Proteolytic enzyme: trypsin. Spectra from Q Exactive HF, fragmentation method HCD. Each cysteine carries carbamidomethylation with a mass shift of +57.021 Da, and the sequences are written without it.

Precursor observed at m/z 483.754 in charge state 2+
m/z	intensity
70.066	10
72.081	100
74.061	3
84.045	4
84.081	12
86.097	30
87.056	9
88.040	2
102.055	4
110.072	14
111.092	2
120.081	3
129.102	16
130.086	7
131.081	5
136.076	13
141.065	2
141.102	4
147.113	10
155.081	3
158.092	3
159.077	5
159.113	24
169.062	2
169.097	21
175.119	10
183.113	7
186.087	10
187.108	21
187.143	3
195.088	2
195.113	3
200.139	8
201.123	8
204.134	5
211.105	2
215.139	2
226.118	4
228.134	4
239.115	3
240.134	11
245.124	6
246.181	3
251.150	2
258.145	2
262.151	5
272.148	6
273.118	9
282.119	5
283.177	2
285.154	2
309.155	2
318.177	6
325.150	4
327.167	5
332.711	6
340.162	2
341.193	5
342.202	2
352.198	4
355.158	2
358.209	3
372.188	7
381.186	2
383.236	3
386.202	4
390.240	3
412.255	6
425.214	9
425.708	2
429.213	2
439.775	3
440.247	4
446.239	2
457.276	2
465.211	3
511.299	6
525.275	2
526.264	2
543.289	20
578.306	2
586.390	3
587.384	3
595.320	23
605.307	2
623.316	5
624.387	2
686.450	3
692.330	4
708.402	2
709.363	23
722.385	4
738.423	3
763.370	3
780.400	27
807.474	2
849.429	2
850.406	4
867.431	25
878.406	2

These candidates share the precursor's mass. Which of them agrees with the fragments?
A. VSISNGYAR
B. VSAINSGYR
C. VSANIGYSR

C
Counting the matched b and y ions gives 4 for A, 6 for B and 10 for C.

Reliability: 0.99
Fragment matches: 72.081 [imm(V)], 86.097 [imm(L/I)], 780.400 [y_7], 867.431 [y_8], 159.113 [a_2], 709.363 [y_6], 595.320 [y_5], 187.108 [b_2], 169.097 [b_2-H2O], 136.076 [imm(Y)], 240.134 [b_3-H2O], 175.119 [y_1], 186.087 [internal-AN], 425.214 [y_3], 87.056 [imm(N)], 273.118 [internal-SAN], 200.139 [internal-NI-CO], 372.188 [b_4], 245.124 [y_2-NH3], 131.081 [internal-SA-CO], 159.077 [internal-SA], 262.151 [y_2], 692.330 [y_6-NH3], 228.134 [internal-NI], 850.406 [y_8-NH3], 386.202 [internal-SANI], 158.092 [y_1-NH3], 763.370 [y_7-NH3], 465.211 [y_4-NH3], 355.158 [b_4-NH3], 258.145 [b_3], 141.065 [internal-SA-H2O], 849.429 [y_8-H2O], 285.154 [internal-NIG], 425.708 [y_8-NH3^2]
Probably mixed in: EVNLGIHGK, charge 2, m/z 483.77; its peaks: 147.113 [y_1], 204.134 [y_2], 341.193 [y_3], 511.299 [y_5], 624.387 [y_6], 738.423 [y_7]